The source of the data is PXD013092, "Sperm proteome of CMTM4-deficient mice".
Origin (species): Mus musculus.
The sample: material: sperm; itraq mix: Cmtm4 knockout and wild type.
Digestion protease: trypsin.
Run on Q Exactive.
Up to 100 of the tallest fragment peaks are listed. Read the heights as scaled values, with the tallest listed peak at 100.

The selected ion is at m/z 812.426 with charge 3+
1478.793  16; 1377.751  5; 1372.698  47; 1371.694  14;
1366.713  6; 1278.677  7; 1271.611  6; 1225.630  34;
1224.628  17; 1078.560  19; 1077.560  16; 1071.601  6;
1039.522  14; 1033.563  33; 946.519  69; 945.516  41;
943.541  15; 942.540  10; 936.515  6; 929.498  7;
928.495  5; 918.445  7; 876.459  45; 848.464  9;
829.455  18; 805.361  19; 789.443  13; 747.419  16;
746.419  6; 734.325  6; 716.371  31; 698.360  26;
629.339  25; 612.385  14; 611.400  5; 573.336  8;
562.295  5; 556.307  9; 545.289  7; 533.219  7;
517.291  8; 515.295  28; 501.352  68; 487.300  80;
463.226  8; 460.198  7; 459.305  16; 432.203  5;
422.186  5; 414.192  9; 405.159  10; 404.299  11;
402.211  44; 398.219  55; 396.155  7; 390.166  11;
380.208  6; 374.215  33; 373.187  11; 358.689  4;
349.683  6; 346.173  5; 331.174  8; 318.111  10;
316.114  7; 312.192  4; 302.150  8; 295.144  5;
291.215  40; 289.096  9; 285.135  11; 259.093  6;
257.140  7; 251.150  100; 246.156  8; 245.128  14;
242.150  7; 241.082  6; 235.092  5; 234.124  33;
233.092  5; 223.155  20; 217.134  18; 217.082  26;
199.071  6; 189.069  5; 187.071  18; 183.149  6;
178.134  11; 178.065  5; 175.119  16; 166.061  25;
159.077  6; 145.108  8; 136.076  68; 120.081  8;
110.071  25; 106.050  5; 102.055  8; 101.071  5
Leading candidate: (itraq4)-TQLPYEYYSLPFC(cam)QPIK(itraq4) (99%)
Chemical formula: C110[13C]6H171N23[15N]2O30S
Monoisotopic mass: 2434.2486 Da
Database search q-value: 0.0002
Source protein: Transmembrane 9 superfamily member 4 (Tm9sf4, Q8BH24)
Protein positions: 52-68
Species: Mus musculus
Measured neutral mass: 2434.256 Da
Stretches of unproven order: P4-Y5, Y8-L10, C13-Q14
Peak assignments: 487.30 [b3]; 501.35 [y3]; 136.08 [imm. Y]; 876.46 [b6]; 291.22 [y1]; 1033.56 [y7]; 374.22 [b2]; 459.31 [a3]; 747.42 [b5]; 612.39 [y4-NH3]; 1039.52 [b7]; 789.44 [y5]; 404.30 [y2]; 390.17 [int. PYE]; 405.16 [int. PFC(cam)]; 848.46 [a6]; 102.06 [imm. E]; 120.08 [imm. F]; 145.11 [tag ion]; 246.16 [b1]; 533.22 [int. PFC(cam)Q]; 1271.61 [b9-H2O]; 936.52 [y6]; 611.40 [y4-H2O]; 101.07 [imm. Q]